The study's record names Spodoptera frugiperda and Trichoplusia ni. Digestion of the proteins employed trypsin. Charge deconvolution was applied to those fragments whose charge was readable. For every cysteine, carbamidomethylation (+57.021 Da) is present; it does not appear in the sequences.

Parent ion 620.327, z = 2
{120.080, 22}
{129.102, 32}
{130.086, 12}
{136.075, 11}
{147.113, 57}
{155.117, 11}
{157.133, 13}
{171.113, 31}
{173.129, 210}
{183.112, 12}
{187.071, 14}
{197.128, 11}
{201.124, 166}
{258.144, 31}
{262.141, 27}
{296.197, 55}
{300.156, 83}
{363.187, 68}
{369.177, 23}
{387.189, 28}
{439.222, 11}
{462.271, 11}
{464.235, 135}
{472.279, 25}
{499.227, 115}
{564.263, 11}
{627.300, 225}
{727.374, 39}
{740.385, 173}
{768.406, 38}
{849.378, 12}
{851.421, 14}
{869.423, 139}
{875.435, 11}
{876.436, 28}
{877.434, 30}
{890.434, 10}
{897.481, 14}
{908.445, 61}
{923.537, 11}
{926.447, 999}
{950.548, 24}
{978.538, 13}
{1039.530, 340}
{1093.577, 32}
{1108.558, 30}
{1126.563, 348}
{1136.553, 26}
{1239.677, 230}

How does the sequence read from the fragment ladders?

The precursor at m/z 620.327, charge 2+, has a neutral mass of 1238.639 Da.

y series from the C-terminal end, starting value H2O + H+ (19.018):
y1 147.113: +128.095 = K
y3 363.187: +216.074 = perhaps D + T, or E + S (order unknown)
y4 464.235: +101.048 = T
y5 627.300: +163.065 = Y
y6 740.385: +113.085 = L/I
y7 869.423: +129.038 = E
y8 926.447: +57.024 = G
y9 1039.530: +113.083 = L/I
y10 1126.563: +87.033 = S
Going from the last y ion to the whole peptide (MH+): 113.08 = L/I

These singly charged ions give only part of the sequence: LSLGELYT(216.074 Da)K. Mass does not tell L from I, so L stands for either.

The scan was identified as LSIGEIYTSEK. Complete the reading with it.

216.074: SE, 216.075 by calculation
Peptide mass: 1238.639 Da (calculated).

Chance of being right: 99%
Fragment matches: 147.11 (y1), 363.19 (y3), 464.24 (y4), 627.30 (y5), 740.39 (y6), 869.42 (y7), 926.45 (y8), 1039.53 (y9), 1126.56 (y10), 201.12 (b2), 129.10 (y1-H2O), 130.09 (y1-NH3), 258.14 (y2-H2O), 851.42 (y7-H2O), 908.45 (y8-H2O), 1108.56 (y10-H2O), 183.11 (b2-H2O), 296.20 (b3-H2O), 173.13 (a2), 171.11 (int IG), 187.07 (int GE), 300.16 (int IGE), 387.19 (int SIGE), 136.08 (immonium Y)